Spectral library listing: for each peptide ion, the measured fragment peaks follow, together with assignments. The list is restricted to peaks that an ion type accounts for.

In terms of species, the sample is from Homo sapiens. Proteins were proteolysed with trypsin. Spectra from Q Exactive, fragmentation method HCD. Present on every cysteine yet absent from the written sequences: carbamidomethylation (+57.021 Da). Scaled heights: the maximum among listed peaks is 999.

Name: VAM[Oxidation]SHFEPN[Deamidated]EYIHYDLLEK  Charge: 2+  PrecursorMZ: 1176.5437
(110.071, 381) = imm. H
(129.102, 260) = y1-H2O
(136.075, 68) = imm. Y
(276.155, 115) = y2
(389.238, 145) = y3
(478.239, 163) = b5-CH4SO
(501.209, 98) = int(SHFE)
(502.321, 258) = y4
(514.243, 335) = a5
(524.226, 151) = b5-H2O
(542.236, 238) = b5
(597.310, 119) = y9 2+
(617.349, 243) = y5
(625.308, 217) = b6-CH4SO
(661.310, 157) = a6
(689.306, 384) = b6
(754.351, 426) = b7-CH4SO
(755.334, 65) = int(PN[Deamidated]EYIH)
(780.411, 365) = y6
(786.838, 161) = b13 2+
(818.347, 655) = b7
(917.471, 572) = y7
(925.885, 479) = b15 2+
(974.456, 179) = y15 2+
(982.428, 329) = b16 2+
(1030.432, 126) = b9
(1038.961, 157) = b17 2+
(1103.492, 183) = b18 2+
(1144.544, 774) = parent-CH4SO 2+
(1159.469, 112) = b10
(1167.533, 185) = parent-H2O 2+
(1193.610, 104) = y9
(1322.660, 146) = y10
(1371.611, 216) = b12-CH4SO
(1435.614, 229) = b12
(1516.733, 132) = y12-H2O
(1534.739, 999) = y12
(1645.770, 130) = y13-H2O
(1663.778, 406) = y13
(1810.851, 350) = y14
Confidence: 99%

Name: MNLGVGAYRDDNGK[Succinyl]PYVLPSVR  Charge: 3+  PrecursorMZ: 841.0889
(104.053, 122) = imm. M
(136.076, 101) = imm. Y
(175.119, 57) = y1
(200.139, 26) = int(NL-CO)
(228.134, 44) = int(NL)
(229.064, 40) = b2-NH3
(233.128, 96) = int(PY-CO)
(246.091, 278) = b2
(261.123, 99) = int(PY)
(285.155, 53) = int(NLG)
(359.175, 46) = b3
(360.192, 62) = int(PYV)
(384.223, 26) = int(NLGV)
(399.169, 41) = b4-NH3
(416.195, 49) = b4
(441.245, 46) = y4-NH3
(458.272, 170) = y4
(465.773, 97) = y8 2+
(571.356, 130) = y5
(670.424, 169) = y6
(833.486, 104) = y7
(930.539, 999) = y8
(939.973, 36) = y15 2+
(975.487, 26) = y16 2+
(995.491, 39) = y17-NH3 2+
(1003.998, 401) = y17 2+
(1053.532, 77) = y18 2+
(1073.534, 27) = y19-NH3 2+
(1082.043, 320) = y19 2+
(1138.586, 122) = y20 2+
(1192.538, 34) = b11
(1195.607, 29) = y21 2+
(1329.718, 32) = y11
(1363.608, 84) = b13
(1563.719, 49) = a14
(1591.715, 106) = b14
Confidence: 90%

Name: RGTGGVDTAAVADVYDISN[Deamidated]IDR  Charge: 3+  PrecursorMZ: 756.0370
(136.075, 462) = imm. Y
(143.117, 28) = int(AV-CO)
(159.076, 28) = int(GT)
(171.113, 84) = int(AV)
(175.119, 258) = y1
(201.123, 52) = int(IS)
(216.097, 55) = int(GTG)
(229.117, 54) = int(DI)
(286.139, 100) = int(VAD)
(363.678, 80) = b8-H2O 2+
(372.685, 84) = b8 2+
(399.198, 199) = b9-H2O 2+
(403.229, 139) = y3
(408.203, 249) = b9 2+
(443.721, 317) = b10 2+
(493.255, 197) = b11 2+
(518.258, 137) = y4
(528.285, 46) = b6
(586.287, 48) = b13 2+
(605.287, 287) = y5
(643.312, 117) = b7
(718.371, 320) = y6
(726.353, 76) = y13 2+
(744.362, 127) = b8
(815.398, 325) = b9
(833.397, 353) = y7
(858.439, 103) = a10
(886.435, 999) = b10
(957.504, 75) = a11
(985.503, 194) = b11
(996.459, 783) = y8
(1056.536, 64) = b12
(1095.528, 147) = y9
(1171.566, 405) = b13
(1210.554, 342) = y10
(1270.639, 70) = b14
(1281.594, 260) = y11
(1380.654, 62) = y12
Confidence: 99%